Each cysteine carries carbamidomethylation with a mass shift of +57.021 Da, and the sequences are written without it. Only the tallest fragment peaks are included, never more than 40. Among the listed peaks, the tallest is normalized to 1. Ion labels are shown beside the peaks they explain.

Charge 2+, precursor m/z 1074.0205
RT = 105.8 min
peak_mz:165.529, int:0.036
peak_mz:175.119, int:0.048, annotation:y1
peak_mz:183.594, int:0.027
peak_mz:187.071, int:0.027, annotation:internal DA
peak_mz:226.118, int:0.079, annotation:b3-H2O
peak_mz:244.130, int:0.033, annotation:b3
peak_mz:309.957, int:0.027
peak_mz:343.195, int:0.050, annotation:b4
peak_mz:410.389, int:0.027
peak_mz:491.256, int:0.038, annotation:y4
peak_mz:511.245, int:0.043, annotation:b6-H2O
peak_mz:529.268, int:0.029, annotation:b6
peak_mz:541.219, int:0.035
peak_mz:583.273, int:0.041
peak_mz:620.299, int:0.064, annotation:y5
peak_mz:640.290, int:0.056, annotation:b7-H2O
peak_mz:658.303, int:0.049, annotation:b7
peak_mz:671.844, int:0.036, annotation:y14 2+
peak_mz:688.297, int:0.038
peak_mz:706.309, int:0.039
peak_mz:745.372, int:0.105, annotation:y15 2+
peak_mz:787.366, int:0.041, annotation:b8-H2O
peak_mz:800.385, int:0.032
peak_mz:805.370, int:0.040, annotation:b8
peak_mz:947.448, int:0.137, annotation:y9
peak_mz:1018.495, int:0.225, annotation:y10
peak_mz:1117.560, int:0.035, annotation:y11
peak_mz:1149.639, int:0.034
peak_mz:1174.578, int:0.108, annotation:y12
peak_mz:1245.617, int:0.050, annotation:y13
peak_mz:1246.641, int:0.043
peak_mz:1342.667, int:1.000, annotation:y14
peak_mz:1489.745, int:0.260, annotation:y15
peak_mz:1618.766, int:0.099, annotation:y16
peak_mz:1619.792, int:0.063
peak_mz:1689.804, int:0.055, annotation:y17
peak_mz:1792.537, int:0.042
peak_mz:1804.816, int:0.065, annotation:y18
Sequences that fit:
* GSVVDAEFPAGVAGGNVETSQR | almost certain, 99%
Modifications: none
Monoisotopic mass: 2146.0291 Da
Precursor error: -1.2 ppm
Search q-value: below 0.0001
Organism: Aquifex aeolicus
Order not fixed by the main ion series: G1-V3, G14-V17, T19-Q21

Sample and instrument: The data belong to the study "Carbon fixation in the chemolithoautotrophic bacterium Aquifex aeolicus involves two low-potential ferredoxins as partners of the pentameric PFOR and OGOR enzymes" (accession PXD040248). Sampled organism(s): Aquifex aeolicus. Experimental condition: strain: VF5; material: cells; medium: SME mineral medium with thiosulfate under H2/CO2; time: late exponential phase; extract: total protein extract (5% SDS), S-Trap digestion. Digestion of the proteins employed trypsin. The mass spectrometer used was Q Exactive, with HCD as the fragmentation method.